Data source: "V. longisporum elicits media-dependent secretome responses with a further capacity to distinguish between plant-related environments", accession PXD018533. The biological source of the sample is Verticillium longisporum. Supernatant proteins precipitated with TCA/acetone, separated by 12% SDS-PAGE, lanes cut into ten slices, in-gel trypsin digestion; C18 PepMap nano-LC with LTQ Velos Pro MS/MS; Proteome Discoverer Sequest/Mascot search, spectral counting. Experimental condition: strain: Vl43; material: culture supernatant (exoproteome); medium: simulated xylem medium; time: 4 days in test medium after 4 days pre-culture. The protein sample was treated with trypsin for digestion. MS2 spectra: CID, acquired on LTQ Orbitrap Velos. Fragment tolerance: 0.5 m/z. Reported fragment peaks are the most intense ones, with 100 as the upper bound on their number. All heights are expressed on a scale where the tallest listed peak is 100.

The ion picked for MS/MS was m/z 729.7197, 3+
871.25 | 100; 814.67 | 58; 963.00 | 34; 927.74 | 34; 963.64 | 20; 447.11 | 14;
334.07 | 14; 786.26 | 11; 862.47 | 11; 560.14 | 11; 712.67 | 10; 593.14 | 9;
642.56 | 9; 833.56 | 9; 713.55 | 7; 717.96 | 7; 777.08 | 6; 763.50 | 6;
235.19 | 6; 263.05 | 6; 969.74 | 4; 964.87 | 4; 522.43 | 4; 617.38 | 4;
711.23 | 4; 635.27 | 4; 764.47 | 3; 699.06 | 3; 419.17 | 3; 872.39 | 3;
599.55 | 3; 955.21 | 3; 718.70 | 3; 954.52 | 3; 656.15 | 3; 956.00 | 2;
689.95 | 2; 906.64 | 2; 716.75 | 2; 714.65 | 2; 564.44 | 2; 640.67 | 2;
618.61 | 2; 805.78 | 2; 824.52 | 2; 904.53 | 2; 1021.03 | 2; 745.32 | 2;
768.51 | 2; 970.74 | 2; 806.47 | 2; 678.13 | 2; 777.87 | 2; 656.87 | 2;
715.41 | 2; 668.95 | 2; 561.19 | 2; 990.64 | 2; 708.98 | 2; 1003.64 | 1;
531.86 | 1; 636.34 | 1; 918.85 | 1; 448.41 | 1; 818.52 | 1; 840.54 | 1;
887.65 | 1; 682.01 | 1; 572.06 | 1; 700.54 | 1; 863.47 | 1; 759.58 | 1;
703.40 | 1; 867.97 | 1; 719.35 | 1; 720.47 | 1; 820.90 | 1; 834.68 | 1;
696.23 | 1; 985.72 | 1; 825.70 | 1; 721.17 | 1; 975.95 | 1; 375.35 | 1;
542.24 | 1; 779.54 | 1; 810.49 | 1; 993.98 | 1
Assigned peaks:
m/z 871.25: y16^2
m/z 814.67: y15^2
m/z 963.00: y18^2
m/z 927.74: y17^2
m/z 447.11: b4
m/z 334.07: b3
m/z 786.26: y14^2
m/z 560.14: b5
m/z 712.67: b14^2
m/z 593.14: y10^2
m/z 642.56: y11^2 or y18^3
m/z 833.56: b16^2 or b8
m/z 763.50: y6
m/z 235.19: a2
m/z 263.05: b2
m/z 635.27: y5
m/z 764.47: y6 M+1
m/z 564.44: y9^2
m/z 561.19: b5 M+1
m/z 636.34: y5 M+1
Putative peptide: DFAIIGSEAVGHNIQIFDLK
Confidence: 99%
Formula: C100H155N25O30
Calculated monoisotopic mass: 2186.1372 Da
Precursor error: +0.0 ppm
Intensity explained: 67%
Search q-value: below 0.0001
Precursor neutral mass: 2186.137 Da